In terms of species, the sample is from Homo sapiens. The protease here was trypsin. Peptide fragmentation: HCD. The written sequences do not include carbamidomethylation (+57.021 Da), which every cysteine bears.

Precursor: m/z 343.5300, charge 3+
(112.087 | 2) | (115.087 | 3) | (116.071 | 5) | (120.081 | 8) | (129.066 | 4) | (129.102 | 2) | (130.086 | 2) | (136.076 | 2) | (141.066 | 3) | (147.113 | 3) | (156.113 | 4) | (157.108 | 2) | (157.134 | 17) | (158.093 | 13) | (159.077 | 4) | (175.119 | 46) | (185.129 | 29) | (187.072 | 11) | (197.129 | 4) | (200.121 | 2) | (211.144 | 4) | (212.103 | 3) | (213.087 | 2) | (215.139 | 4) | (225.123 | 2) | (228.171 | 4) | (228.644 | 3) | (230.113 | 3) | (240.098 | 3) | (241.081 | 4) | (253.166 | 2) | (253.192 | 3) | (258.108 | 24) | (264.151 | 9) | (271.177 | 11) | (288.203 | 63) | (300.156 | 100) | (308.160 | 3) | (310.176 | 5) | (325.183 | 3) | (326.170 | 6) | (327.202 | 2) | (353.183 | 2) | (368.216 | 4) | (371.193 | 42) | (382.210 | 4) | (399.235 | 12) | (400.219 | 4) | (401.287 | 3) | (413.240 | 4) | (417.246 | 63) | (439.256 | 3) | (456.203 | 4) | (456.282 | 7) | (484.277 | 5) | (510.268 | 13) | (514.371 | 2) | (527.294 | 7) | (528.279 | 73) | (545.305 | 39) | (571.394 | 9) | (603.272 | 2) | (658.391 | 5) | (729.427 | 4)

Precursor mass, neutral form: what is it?
A neutral mass of 1027.568 Da follows from (m/z − 1.00728) × 3.

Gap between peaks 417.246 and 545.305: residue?
The two peaks differ by 128.059; this matches glutamine (Q), residue mass 128.059.

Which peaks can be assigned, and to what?
b3 300.156, y4-NH3 528.279, y2 288.203, y3 417.246, y1 175.119, b4 371.193, y4 545.305, b2 185.129, internal QE 258.108, a2 157.134, y1-NH3 158.093, y3-H2O 399.235, y2-NH3 271.177, internal AD 187.072, y4-H2O++ 264.151, a5 456.282, y4-H2O 527.294, b5 484.277, y5 658.391, y3-NH3 400.219, internal AD-CO 159.077, y6 729.427, internal QE-H2O 240.098, internal QE-CO 230.113, Imm-R-NH3 112.087, y3-H2O++ 200.121, b4-H2O 353.183, y1-H2O 157.108

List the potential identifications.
{"LADALQELR": 0.99}

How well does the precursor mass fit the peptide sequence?
Calculated m/z: 343.5293; error: +1.9 ppm.

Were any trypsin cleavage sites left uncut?
No missed cleavages.

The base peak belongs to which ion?
That peak, m/z 300.156, is b3: the first 3 residues (LAD), charge 1+.